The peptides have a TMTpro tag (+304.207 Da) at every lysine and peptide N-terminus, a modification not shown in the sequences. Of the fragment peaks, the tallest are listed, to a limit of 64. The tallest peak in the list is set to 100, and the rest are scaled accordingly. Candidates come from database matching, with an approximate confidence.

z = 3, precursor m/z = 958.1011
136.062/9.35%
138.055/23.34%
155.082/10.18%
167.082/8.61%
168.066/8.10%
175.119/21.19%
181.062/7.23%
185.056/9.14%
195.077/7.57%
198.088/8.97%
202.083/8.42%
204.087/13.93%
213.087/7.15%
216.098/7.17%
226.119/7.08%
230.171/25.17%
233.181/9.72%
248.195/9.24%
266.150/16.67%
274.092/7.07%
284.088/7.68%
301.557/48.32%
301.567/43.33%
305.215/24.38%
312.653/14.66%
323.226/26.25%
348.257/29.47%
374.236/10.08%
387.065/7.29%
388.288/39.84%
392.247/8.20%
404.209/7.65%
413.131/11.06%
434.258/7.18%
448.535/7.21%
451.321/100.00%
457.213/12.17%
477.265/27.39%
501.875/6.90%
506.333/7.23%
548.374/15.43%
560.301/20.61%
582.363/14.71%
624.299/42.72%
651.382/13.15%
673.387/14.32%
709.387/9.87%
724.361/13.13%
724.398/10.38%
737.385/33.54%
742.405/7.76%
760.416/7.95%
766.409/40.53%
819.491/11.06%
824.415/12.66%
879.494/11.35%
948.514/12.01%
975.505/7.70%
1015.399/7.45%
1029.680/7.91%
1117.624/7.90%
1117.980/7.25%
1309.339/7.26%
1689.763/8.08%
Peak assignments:
305.22 intact tag
451.32 y1
477.27 b2
560.30 b3-CH4SO
582.36 y2
624.30 b3
651.38 y3-H3PO4
673.39 b4-CH4SO
709.39 a4
737.39 b4
760.42 b5-CH4SO
766.41 y4-H3PO4
824.42 b5
879.49 y5-H3PO4
Peptide: GDM[+15.9949]ISQS[+79.9663]GLSNSTESLDS[+79.9663]MK at M+1 [unlikely, 30%]; alternatively GDM[+15.9949]ISQSGLSNSTES[+79.9663]LDS[+79.9663]MK at M+1 [unlikely, 25%]; alternatively GDM[+15.9949]ISQSGLSNST[+79.9663]ESLDS[+79.9663]MK at M+1 [unlikely, 10%]; alternatively GDM[+15.9949]ISQSGLS[+79.9663]NSTESLDS[+79.9663]MK at M+1 [unlikely, 5%]
Measured neutral mass: 2871.281 Da (M+1 peak)

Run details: Material from Mus musculus was analysed. Sample details: material: brain. enzyme=trypsin. Spectra were acquired by HCD fragmentation; the instrument was Q Exactive HF.